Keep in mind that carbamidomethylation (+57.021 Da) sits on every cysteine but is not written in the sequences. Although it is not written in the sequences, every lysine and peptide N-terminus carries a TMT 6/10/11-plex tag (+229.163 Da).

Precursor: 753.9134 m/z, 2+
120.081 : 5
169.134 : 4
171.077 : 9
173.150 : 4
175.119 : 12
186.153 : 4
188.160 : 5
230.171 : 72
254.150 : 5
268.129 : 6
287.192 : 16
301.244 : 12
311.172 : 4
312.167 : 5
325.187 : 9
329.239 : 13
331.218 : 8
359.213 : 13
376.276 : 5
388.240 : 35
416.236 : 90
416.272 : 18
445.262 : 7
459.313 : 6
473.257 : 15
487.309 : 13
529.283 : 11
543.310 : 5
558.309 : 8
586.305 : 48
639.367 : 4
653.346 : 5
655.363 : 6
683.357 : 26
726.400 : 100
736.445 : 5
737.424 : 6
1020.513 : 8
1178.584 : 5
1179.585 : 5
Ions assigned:
120.081 immonium F
175.119 y(1)
230.171 cleaved tag
301.244 a(1)
329.239 b(1)
416.272 b(2)
459.313 a(3)
487.309 b(3)
1020.513 y(10)
1178.584 y(12)
1179.585 y(12) iso1
Likeliest peptide: VSAPPSAASTFSR (confidence 90%)
Calculated mass: 1505.8041 Da | Error: +5.4 ppm | Bonds covered: 4 of 12 | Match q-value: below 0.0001 | Protein match: Synaptopodin (Synpo, Q8CC35) | Position in protein: 392-404 | Precursor neutral mass: 1505.812 Da | Order taken from the database: P4-S12

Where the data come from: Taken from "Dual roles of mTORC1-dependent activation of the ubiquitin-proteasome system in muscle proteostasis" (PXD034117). This one is from Mus musculus. The sample: material: skeletal muscle. Enzyme used for proteolysis: trypsin. Acquired on Q Exactive HF.